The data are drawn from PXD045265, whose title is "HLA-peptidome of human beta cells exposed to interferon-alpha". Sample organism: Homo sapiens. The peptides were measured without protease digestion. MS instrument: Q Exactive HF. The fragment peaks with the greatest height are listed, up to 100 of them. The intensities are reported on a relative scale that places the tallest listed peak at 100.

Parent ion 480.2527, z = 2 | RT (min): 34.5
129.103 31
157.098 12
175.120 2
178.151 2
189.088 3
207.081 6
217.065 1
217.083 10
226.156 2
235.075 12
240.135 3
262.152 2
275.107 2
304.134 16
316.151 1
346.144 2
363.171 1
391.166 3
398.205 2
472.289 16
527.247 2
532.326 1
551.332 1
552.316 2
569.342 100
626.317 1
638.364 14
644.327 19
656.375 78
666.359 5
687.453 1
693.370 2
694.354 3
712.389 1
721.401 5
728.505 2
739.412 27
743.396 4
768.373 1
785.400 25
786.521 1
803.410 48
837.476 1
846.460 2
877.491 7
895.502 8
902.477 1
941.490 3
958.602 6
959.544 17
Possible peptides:
  GVM[Oxidation]SPPLSR, probability 99%
Molecular formula: C40H70N12O13S
Bonds covered: 7 of 8
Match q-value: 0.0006
From protein: Sterol regulatory element-binding protein 2 (SREBF2, Q12772)
Neutral mass: 958.491 Da
Residues the ladder does not order: P6-L7
Peaks accounted for: 569.342 [y5]; 656.375 [y6]; 803.410 [y7]; 129.103 [a2]; 739.412 [y7-CH4SO]; 304.134 [b3]; 472.289 [y4]; 638.364 [y6-H2O]; 157.098 [b2]; 235.075 [int M[Oxidation]S]; 207.081 [int M[Oxidation]S-CO]; 391.166 [b4]; 240.135 [b3-CH4SO]; 262.152 [y2]; 552.316 [y5-NH3]; 175.120 [y1]; 551.332 [y5-H2O]; 363.171 [a4]; 902.477 [y8]; 217.065 [int M[Oxidation]S-H2O]